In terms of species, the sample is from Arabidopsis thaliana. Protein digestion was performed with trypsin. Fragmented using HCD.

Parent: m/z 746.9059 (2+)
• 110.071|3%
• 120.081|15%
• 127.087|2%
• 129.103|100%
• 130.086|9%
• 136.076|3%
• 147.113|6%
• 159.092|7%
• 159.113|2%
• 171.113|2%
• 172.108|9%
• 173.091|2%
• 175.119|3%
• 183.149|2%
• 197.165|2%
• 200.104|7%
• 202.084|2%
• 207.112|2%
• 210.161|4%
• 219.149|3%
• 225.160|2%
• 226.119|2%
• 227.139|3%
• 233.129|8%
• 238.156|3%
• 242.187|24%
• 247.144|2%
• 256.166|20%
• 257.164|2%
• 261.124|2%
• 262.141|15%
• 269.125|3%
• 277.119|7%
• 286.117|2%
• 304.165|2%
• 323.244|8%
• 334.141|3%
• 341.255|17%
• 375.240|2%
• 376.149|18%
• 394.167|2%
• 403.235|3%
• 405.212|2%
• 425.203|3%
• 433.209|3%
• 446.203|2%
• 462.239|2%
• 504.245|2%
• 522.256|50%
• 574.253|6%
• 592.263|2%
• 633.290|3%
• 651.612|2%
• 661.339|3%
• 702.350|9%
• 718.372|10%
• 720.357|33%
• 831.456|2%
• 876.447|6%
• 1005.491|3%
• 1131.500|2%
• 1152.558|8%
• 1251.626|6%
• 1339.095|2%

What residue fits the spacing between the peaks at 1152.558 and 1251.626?
Difference 99.068, in line with valine (V) (residue mass 99.068).

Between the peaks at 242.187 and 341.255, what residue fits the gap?
Delta = 99.068; match: valine (V) (residue mass 99.068).

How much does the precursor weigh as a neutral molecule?
The value is 1491.797 Da, the product of (m/z − 1.00728) and 2.

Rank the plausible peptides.
LKVFEGVPTPYDK
Confidence in the match: firm

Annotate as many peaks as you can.
y_1-H2O+ at 129.103; y_4+ at 522.256; y_6+ at 720.357; b_2+ at 242.187; internal-PYD at 376.149; b_3+ at 341.255; imm F at 120.081; y_2+ at 262.141; y_6-H2O+ at 702.350; y_1-NH3+ at 130.086; y_10+ at 1152.558; internal-PY-CO at 233.129; b_3-H2O+ at 323.244; internal-FE at 277.119; y_1+ at 147.113; internal-PTPYD at 574.253; y_11+ at 1251.626; y_8+ at 876.447; y_9+ at 1005.491; internal-VFEG at 433.209; imm Y at 136.076; internal-FEG at 334.141; y_3+ at 425.203; internal-VF-CO at 219.149; y_4-H2O+ at 504.245; internal-PY at 261.124; internal-VF at 247.144; internal-KVF at 375.240; b_2-NH3+ at 225.160